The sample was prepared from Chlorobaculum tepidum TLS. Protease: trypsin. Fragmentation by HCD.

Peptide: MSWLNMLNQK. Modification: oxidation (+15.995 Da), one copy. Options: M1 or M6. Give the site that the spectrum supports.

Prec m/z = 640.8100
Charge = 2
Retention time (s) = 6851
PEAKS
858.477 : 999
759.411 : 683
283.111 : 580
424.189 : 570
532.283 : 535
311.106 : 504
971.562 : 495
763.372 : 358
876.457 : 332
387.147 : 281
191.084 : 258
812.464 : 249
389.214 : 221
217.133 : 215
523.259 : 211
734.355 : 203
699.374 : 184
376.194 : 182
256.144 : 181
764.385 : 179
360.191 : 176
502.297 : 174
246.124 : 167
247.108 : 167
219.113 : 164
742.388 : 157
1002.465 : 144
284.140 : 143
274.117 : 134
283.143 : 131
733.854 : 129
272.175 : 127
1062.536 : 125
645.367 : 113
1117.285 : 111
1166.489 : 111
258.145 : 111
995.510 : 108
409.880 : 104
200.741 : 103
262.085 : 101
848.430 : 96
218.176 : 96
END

y6 at 763.372, y7 at 876.457 and y8 at 1062.536 can be explained by M6 but not by M1. The modification resides on M6; written in full, MSWLNM[Oxidation]LNQK.

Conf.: 99%
Assignments: y6 (763.37); y7 (876.46); b3-H2O (387.15); a2 (191.08); y7-CH4SO (812.46); y3 (389.21); y8-NH3(2+) (523.26); y6-CH4SO (699.37); y4 (502.30); y8 (1062.54); y2-NH3 (258.15)
Apparently also in the isolation window: M[Oxidation]YLVNLGVSGGR (2+, m/z 641.34): b2 (311.11); y4 (376.19); b3 (424.19); y6 (532.28); y7 (645.37); y8 (759.41); y9 (858.48); y10 (971.56)